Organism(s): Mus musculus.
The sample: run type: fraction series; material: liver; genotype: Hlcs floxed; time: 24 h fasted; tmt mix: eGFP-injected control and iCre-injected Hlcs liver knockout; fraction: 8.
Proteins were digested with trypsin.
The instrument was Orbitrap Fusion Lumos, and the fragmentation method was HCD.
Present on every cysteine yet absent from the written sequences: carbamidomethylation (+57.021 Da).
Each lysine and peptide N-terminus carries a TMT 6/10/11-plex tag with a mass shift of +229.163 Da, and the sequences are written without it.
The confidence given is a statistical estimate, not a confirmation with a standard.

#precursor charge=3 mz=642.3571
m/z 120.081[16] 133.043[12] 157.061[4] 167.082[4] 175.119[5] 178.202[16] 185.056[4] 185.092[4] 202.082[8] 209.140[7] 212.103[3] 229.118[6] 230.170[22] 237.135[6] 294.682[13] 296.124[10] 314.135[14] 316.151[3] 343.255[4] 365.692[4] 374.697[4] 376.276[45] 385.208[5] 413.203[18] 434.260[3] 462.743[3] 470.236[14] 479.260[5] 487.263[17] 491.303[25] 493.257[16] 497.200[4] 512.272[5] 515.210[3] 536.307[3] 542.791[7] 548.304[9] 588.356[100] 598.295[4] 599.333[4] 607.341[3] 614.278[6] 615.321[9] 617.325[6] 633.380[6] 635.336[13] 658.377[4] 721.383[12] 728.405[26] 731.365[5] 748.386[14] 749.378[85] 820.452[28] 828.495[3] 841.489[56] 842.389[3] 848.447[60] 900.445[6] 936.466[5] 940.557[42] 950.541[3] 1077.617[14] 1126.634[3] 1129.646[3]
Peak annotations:
| m/z | ion |
|---|---|
| 120.081 | F immonium |
| 175.119 | y1 |
| 202.082 | int SN |
| 209.140 | int VH-CO |
| 212.103 | int PN |
| 230.170 | intact tag |
| 237.135 | int VH |
| 434.260 | b2 |
| 470.236 | y4-NH3 |
| 487.263 | y4 |
| 493.257 | b8^2+ |
| 542.791 | b9^2+ |
| 548.304 | b4 |
| 598.295 | y5-NH3 |
| 599.333 | b10^2+ |
| 607.341 | a5 |
| 615.321 | y5 |
| 617.325 | b5-H2O |
| 635.336 | b5 |
| 721.383 | a6 |
| 728.405 | y6 |
| 731.365 | b6-H2O |
| 749.378 | b6 |
| 820.452 | a7 |
| 841.489 | y7 |
| 848.447 | b7 |
| 940.557 | y8 |
| 1077.617 | y9 |
Putative peptide: GFGGSNVHVILQPNTR [secure, 99%]
Modified residues: only the fixed ones | Calculated mass: 1924.0482 Da | Precursor error: +0.7 ppm | Matched intensity: 57% | Backbone bonds with an ion: 11 of 15 | Organism: Mus musculus | Neutral mass: 1924.049 Da | Specificity: one end was not made by the enzyme